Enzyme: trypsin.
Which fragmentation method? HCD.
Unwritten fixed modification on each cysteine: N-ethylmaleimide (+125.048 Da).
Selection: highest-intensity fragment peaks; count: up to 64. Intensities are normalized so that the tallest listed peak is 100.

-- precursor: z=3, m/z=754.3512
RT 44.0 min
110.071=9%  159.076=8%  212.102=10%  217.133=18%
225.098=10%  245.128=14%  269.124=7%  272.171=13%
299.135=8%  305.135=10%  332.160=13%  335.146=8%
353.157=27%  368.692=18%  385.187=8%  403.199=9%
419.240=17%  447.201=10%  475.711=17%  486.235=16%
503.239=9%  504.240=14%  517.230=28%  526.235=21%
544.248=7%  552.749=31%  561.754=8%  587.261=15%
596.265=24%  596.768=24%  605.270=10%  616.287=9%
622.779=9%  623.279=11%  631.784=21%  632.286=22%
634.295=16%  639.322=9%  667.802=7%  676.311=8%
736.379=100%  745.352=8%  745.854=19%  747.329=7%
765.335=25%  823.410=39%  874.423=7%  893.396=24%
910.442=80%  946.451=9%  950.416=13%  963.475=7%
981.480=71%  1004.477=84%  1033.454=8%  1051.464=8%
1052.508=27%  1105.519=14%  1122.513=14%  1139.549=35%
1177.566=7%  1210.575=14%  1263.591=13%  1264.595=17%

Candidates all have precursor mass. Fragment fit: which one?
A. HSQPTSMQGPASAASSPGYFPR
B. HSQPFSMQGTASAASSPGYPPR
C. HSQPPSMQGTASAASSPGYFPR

Choice C (HSQPPSMQGTASAASSPGYFPR). The matched b and y ions number 19 for A, 3 for B and 24 for C.

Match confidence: very high, 99%
Peak assignments: 110.071 -> Imm-H, 159.076 -> GT internal, 217.133 -> FP-CO internal, 225.098 -> b(2)+, 245.128 -> FP internal, 272.171 -> y(2)+, 335.146 -> b(3)-H2O+, 353.157 -> b(3)+, 368.692 -> y(6)++, 403.199 -> y(7)-H2O++, 419.240 -> y(3)+, 447.201 -> b(8)++, 475.711 -> b(9)++, 517.230 -> b(10)-H2O++, 526.235 -> b(10)++, 552.749 -> b(11)-H2O++, 561.754 -> b(11)++, 596.265 -> b(12)-H2O++, 596.768 -> b(12)-H2O++ isotope, 605.270 -> b(12)++, 616.287 -> b(6)-H2O+, 631.784 -> b(13)-H2O++, 632.286 -> b(13)-H2O++ isotope, 634.295 -> b(6)+, 639.322 -> y(5)+, 676.311 -> b(14)++, 736.379 -> y(6)+, 747.329 -> b(7)-H2O+, 765.335 -> b(7)+, 823.410 -> y(7)+, 893.396 -> b(8)+, 910.442 -> y(8)+, 950.416 -> b(9)+, 963.475 -> y(9)-H2O+, 981.480 -> y(9)+, 1033.454 -> b(10)-H2O+, 1051.464 -> b(10)+, 1052.508 -> y(10)+, 1139.549 -> y(11)+, 1210.575 -> y(12)+